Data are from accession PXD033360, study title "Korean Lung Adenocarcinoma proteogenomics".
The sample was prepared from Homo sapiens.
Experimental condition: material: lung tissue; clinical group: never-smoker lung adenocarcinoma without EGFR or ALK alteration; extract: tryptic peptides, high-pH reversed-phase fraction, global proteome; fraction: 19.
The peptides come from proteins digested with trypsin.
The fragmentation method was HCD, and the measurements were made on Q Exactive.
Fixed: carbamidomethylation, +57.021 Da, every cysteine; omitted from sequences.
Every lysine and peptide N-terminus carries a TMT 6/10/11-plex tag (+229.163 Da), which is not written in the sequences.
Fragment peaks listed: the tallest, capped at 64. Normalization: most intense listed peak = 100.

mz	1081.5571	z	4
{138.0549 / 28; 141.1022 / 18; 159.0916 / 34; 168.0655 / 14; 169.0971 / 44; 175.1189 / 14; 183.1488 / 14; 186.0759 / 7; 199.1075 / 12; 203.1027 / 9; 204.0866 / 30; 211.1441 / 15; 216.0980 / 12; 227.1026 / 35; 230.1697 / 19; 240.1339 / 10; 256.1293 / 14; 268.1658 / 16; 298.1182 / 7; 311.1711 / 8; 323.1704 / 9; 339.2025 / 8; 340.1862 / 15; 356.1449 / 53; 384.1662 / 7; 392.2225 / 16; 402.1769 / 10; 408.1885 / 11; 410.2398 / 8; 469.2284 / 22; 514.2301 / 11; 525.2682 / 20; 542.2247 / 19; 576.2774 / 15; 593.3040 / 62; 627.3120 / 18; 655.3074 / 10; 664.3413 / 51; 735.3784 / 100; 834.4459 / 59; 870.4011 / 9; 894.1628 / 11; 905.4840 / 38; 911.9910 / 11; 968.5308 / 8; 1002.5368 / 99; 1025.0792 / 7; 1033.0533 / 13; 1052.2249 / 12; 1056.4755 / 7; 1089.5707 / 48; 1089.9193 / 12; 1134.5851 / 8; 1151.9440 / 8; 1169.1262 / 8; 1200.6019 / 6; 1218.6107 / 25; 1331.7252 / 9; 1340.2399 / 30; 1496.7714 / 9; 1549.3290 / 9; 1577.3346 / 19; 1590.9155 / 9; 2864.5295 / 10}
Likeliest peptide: LPEEWSQWLGGSSWPGYVR[+0.9840]PLPPAAIESPAVAAPAYSR
Estimated probability: 0.25
Close rivals: LPEEWSQ[+0.9840]WLGGSSWPGYVRPLPPAAIESPAVAAPAYSR 0.15
Observed mass: 4322.199 Da
Ion assignments (top candidate): 141.1022 = PA-CO internal; 159.0916 = imm W; 169.0971 = PA internal; 175.1189 = y1+; 183.1488 = PL-CO internal; 199.1075 = PE-CO internal; 211.1441 = PL internal; 216.0980 = SQ internal; 227.1026 = PE internal; 230.1697 = intact tag; 240.1339 = PAA internal; 256.1293 = SPA internal; 268.1658 = PAV internal; 311.1711 = AAPA internal; 339.2025 = PAVA internal; 356.1449 = PEE internal; 384.1662 = WSQ-H2O internal; 402.1769 = WSQ internal; 408.1885 = y3-NH3+; 410.2398 = PAVAA internal; 542.2247 = PEEW internal; 576.2774 = y5-NH3+; 593.3040 = y5+; 664.3413 = y6+; 735.3784 = y7+; 834.4459 = y8+; 905.4840 = y9+; 1002.5368 = y10+; 1089.5707 = y11+; 1169.1262 = y23-NH3++; 1200.6019 = y12-H2O+; 1218.6107 = y12+; 1496.7714 = b25++